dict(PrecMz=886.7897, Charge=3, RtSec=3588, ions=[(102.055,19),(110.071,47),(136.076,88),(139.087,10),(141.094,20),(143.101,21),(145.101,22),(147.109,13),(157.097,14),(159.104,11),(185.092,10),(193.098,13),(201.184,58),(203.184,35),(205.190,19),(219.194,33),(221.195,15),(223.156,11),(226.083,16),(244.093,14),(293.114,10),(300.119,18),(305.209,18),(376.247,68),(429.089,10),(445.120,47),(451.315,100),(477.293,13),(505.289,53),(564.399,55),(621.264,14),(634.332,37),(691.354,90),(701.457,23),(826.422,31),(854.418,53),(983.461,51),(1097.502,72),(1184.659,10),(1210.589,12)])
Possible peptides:
* (+304.21)-AEEGYENLLSPSDM(+15.99)THIK(+304.21), 99%
PTMs: an iTRAQ 8-plex tag on the N-terminus, oxidation on M14 and an iTRAQ 8-plex tag on K18; Formula: C101[13C]14H184N28[15N]2O39S; Theoretical neutral mass: 2657.3468 Da; Bonds covered: 11 of 17; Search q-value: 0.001; From protein: Alpha-2-macroglobulin receptor-associated protein (Lrpap1, Q99068); Protein positions: 199-216; Observed mass: 2657.347 Da; Order taken from the database: L9-T15
Fragment matches:
102.055: E immonium
110.071: H immonium
136.076: Y immonium
157.097: int SP-CO
185.092: int SP
226.083: int EN-H2O
244.093: int EN
293.114: int YE
300.119: int PSD
305.209: intact tag
376.247: b1
451.315: y1
477.293: a2
505.289: b2
564.399: y2
634.332: b3
691.354: b4
701.457: y3
826.422: a5
854.418: b5
983.461: b6
1097.502: b7
1184.659: y8-CH4SO
1210.589: b8

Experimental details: The sample originates from Rattus rattus. Conditions of this sample: material: INS-1E insulinoma cells; strain: INS-1E. The protease used was trypsin. How were the spectra acquired? On LTQ Orbitrap Velos, using HCD.